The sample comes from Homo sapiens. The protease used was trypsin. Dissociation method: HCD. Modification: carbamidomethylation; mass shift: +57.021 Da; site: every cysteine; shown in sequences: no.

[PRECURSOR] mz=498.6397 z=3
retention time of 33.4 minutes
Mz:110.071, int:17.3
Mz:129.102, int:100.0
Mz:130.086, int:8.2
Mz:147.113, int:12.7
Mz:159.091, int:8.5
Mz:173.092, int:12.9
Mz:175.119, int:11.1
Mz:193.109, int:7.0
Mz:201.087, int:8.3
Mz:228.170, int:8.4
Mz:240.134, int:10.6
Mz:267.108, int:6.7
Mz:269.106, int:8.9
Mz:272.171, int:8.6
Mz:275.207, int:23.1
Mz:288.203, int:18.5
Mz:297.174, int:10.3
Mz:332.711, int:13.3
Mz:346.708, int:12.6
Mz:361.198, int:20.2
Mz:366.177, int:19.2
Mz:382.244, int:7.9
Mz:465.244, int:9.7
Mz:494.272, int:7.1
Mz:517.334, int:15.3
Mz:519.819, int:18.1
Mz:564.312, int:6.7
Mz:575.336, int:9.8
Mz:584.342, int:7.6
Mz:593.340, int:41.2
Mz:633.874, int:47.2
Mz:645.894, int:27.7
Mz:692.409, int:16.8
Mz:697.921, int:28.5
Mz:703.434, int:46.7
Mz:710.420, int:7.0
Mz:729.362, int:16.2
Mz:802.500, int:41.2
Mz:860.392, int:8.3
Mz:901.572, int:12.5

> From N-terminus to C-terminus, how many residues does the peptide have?
Residue count: 13.

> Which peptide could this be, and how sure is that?
  VKVEHVVSVLEKK | 99%

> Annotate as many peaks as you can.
{"110.071": "immonium H", "129.102": "y1-H2O", "130.086": "y1-NH3", "147.113": "y1", "228.170": "b2", "267.108": "int. EH", "275.207": "y2", "297.174": "b5^2+", "346.708": "b6^2+", "366.177": "int. VEH", "465.244": "int. VEHV", "494.272": "int. KVEH", "517.334": "y4", "519.819": "y9^2+", "584.342": "y10^2+", "593.340": "b5", "633.874": "y11^2+", "692.409": "b6", "697.921": "y12^2+", "703.434": "y6", "802.500": "y7", "901.572": "y8"}

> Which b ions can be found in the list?
b2, b5 and b6.

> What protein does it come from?
UDP-glucose:glycoprotein glucosyltransferase 1 (UGGT1, Q9NYU2), residues 584 to 596.

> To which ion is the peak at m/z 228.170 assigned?
What appears at m/z 228.170 is b2, namely the first 2 residues (VK), charge 1+.